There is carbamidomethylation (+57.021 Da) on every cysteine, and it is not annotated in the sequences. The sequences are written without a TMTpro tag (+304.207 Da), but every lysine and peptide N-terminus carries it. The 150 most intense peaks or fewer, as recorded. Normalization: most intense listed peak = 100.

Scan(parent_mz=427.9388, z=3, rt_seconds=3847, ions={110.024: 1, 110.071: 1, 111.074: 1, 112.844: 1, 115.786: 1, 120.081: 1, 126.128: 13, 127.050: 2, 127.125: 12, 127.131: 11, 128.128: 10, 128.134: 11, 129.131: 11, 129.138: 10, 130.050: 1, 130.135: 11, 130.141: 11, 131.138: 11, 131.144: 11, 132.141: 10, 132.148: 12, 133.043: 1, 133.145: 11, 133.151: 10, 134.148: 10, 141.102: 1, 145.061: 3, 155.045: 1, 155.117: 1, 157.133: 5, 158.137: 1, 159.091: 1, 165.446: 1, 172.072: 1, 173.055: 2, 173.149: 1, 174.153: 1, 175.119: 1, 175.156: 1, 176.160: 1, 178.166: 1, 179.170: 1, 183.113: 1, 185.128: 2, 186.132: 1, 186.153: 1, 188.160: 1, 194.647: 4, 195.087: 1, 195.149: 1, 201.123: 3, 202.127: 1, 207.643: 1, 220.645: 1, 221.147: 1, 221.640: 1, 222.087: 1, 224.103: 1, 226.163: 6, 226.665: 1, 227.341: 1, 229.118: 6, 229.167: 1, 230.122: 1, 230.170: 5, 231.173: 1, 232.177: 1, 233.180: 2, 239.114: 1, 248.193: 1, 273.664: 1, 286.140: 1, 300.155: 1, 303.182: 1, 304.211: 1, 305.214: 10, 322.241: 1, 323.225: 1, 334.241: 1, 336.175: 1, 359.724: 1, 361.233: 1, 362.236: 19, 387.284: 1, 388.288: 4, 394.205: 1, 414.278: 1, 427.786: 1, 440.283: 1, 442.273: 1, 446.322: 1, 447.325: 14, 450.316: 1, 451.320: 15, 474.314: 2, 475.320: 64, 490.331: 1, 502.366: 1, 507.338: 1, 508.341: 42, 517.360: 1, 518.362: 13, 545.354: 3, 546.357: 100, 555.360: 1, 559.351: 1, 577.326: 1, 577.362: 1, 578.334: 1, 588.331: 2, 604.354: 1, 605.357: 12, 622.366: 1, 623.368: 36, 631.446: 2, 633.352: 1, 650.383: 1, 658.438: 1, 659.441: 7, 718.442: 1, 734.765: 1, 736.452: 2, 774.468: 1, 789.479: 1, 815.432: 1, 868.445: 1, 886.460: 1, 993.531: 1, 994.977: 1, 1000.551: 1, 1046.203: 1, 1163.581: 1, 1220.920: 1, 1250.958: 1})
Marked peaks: y1 +K (451.320); y1(2+) (226.163); y2 +G (508.341); y3 +D (623.368); y4 +L (736.452); b1 +G (362.236); b2 +L (475.320); b3 +A (546.357); b4 +L (659.441); b5 +D (774.468); y2-18 (490.331); y3-18 (605.357); y3-18(2+) (303.182); y4-18 (718.442); y4-18(2+) (359.724); y5-18 (789.479); a1 (334.241); a2 (447.325); a3 (518.362); a4 (631.446); internal DG-28 (145.061); internal LA-28 (157.133); internal DG (173.055); internal LA (185.128); internal LD-28 (201.123); internal LD (229.118); internal LDG (286.140); internal ALD (300.155); cleaved tag (305.214); reporter (126.128); reporter (127.125); reporter (127.131); reporter (128.128); reporter (128.134); reporter (129.131); reporter (129.138); reporter (130.135); reporter (130.141); reporter (131.138); reporter (131.144); reporter (132.141); reporter (132.148); reporter (133.145); reporter (133.151); reporter (134.148); internal LA-28 M+1 (158.137); internal LA M+1 (186.132); internal LD-28 M+1 (202.127); y1(2+) M+1 (226.665); internal LD M+1 (230.122)
Leading candidate: GLALDGK
Confidence: 80%
Could also be: GIALDGK 15%
The I/L forms fit the peaks equally well.

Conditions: Source species: Rattus norvegicus. Recorded for this sample: material: hippocampus; time: young adult (8 weeks old at start); tmt mix: ethanol gavage and water gavage rats; fraction: 8. The proteins were cleaved with trypsin. MS used: Q Exactive HF.